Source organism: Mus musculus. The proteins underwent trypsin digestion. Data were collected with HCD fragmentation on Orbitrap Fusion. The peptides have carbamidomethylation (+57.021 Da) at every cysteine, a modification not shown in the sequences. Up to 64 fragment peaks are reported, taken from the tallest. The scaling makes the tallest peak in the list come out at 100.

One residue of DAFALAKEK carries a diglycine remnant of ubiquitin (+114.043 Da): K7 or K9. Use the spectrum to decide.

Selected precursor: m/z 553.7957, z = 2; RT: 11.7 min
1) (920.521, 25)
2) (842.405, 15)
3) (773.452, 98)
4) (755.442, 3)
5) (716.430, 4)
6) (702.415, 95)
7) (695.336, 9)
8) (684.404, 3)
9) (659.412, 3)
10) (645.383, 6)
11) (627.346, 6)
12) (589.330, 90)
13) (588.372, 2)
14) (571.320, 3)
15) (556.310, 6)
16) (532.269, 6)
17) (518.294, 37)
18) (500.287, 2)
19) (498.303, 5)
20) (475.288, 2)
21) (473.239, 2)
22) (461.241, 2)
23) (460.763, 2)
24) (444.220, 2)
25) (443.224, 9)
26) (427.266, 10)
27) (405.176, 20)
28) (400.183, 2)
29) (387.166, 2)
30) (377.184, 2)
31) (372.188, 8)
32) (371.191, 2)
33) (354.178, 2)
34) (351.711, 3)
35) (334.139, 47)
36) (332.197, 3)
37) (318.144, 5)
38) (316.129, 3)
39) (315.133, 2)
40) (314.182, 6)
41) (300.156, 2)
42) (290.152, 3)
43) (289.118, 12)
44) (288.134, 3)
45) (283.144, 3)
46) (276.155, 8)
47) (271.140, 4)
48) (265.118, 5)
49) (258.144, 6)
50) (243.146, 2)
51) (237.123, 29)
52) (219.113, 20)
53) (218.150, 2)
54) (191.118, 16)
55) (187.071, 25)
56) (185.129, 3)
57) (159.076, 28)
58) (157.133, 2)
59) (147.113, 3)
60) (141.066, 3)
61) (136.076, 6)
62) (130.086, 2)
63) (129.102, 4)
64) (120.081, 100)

The assignment to K7 agrees with y1 at 147.113 and y2 at 276.155, while the assignment to K9 does not. With the modification at K7, the peptide reads DAFALAK(+114.04)EK.

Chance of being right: 0.99
Fragment annotation:
120.081 imm(F)
773.452 y6
702.415 y5
589.330 y4
334.139 b3
518.294 y3
159.076 a2
920.521 y7
187.071 b2
405.176 b4
219.113 int AF
191.118 int AF-CO
427.266 int LAK(+114.04)
443.224 int AK(+114.04)E
276.155 y2
372.188 int K(+114.04)E
556.310 int LAK(+114.04)E
314.182 int AK(+114.04)
258.144 y2-H2O
498.303 int ALAK(+114.04)
129.102 y1-H2O
332.197 int FAL
316.129 b3-H2O
147.113 y1
185.129 int AL
351.711 y5++
684.404 y5-H2O
571.320 y4-H2O
755.442 y6-H2O
290.152 int AFA
157.133 int AL-CO
354.178 int K(+114.04)E-H2O
460.763 y7++
130.086 y1-NH3
500.287 y3-H2O
387.166 b4-H2O
377.184 a4